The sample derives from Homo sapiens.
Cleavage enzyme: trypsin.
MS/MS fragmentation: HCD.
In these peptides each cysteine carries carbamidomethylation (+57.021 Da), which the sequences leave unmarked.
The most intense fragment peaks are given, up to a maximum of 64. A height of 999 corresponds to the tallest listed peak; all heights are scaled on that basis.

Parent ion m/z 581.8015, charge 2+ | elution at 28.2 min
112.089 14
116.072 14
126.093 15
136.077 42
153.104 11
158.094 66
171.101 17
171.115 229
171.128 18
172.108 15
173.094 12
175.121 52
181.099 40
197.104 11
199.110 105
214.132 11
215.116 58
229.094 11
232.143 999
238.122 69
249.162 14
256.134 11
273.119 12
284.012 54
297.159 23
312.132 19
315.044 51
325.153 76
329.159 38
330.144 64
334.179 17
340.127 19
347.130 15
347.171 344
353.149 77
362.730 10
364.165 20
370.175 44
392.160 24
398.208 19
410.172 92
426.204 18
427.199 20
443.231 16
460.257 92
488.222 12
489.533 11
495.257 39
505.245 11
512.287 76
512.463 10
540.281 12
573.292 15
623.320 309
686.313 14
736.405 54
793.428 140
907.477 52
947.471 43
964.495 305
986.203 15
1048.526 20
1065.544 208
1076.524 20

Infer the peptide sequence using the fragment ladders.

At charge 2+, a precursor m/z of 581.8015 gives a neutral mass of 1161.588 Da.

y-ion series, C-terminus onward, starting at 19.018 (water plus a proton):
y1 175.121: +156.103 = R
y2 232.143: +57.022 = G
y3 347.171: +115.028 = perhaps D
y4 460.257: +113.086 = L/I
y5 623.320: +163.063 = Y
y6 736.405: +113.085 = L/I
y7 793.428: +57.023 = G
y8 907.477: +114.049 = N
y9 964.495: +57.018 = G
y10 1065.544: +101.049 = T
How far from the last y ion to MH+? 97.05 = P

The b ions, taken from the N-terminus, build up from a proton (1.007):
b2 199.110: +198.103 = a gap that may be P + T (this step gives no order)
b3 256.134: +57.024 = G
b4 370.175: +114.041 = N
b5 427.199: +57.024 = G
b6 540.281: +113.082 = L/I

From these steps alone: PTGNGLYL<115.028>GR. L = Leu or Ile.

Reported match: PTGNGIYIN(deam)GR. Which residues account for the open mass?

The gap of 115.028 is N(deam), calculated 115.027.
Calculated mass 1161.578 Da; observed 1161.588 Da.

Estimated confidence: firm, 99%
Peak identities: 175.121: y1; 232.143: y2; 347.171: y3; 460.257: y4; 623.320: y5; 736.405: y6; 793.428: y7; 907.477: y8; 964.495: y9; 1065.544: y10; 199.110: b2; 256.134: b3; 370.175: b4; 427.199: b5; 540.281: b6; 158.094: y1-NH3; 214.132: y2-H2O; 215.116: y2-NH3; 329.159: y3-H2O; 330.144: y3-NH3; 443.231: y4-NH3; 947.471: y9-NH3; 181.099: b2-H2O; 238.122: b3-H2O; 353.149: b4-NH3; 410.172: b5-NH3; 171.115: a2; 512.287: a6; 573.292: prec-NH3²⁺; 229.094: internal GNG; 334.179: internal GIY; 112.089: imm R-NH3; 136.077: imm Y